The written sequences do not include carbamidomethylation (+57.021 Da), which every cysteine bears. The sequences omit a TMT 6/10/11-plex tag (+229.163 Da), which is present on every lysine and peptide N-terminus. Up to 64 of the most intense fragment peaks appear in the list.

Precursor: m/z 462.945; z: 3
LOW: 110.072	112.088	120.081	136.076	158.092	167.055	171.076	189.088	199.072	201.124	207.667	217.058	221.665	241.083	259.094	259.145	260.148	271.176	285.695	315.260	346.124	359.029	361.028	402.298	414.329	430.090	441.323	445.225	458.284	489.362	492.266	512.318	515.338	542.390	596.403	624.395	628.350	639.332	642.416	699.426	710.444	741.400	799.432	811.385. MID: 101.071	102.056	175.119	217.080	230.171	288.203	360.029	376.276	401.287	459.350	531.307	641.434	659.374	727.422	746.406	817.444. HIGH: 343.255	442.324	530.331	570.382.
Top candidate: LVQASEELLR
Confidence: 99%
Next best: none found
PTMs: only the fixed ones | Theoretical neutral mass: 1385.8081 Da | Matched intensity: 68% | Protein match: Nucleoside diphosphate kinase (Nme3, A6HCY6) | Residues: 57-66 | Stretches of unproven order: none
Ion assignments: 101.07 [imm Q] | 102.06 [imm E] | 112.09 [imm R-NH3] | 158.09 [y1-NH3] | 175.12 [y1] | 189.09 [internal SE-CO] | 199.07 [internal SE-H2O] | 217.08 [internal SE] | 230.17 [cleaved tag] | 241.08 [internal EE-H2O] | 259.09 [internal EE] | 271.18 [y2-NH3] | 288.20 [y2] | 315.26 [a1] | 343.26 [b1] | 346.12 [internal SEE] | 401.29 [y3] | 414.33 [a2] | 442.32 [b2] | 512.32 [y4-H2O] | 530.33 [y4] | 542.39 [a3] | 570.38 [b3] | 624.40 [b4-NH3] | 659.37 [y5] | 710.44 [b5-H2O] | 746.41 [y6] | 799.43 [y7-H2O] | 817.44 [y7]

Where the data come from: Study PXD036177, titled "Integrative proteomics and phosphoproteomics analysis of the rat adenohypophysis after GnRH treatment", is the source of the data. Sample from Rattus norvegicus. The sample: material: adenohypophysis; multiplexed conditions: negative control and GnRH (gonadorelin) treated. Enzyme used for proteolysis: trypsin. Instrument and fragmentation method: Q Exactive HF, HCD.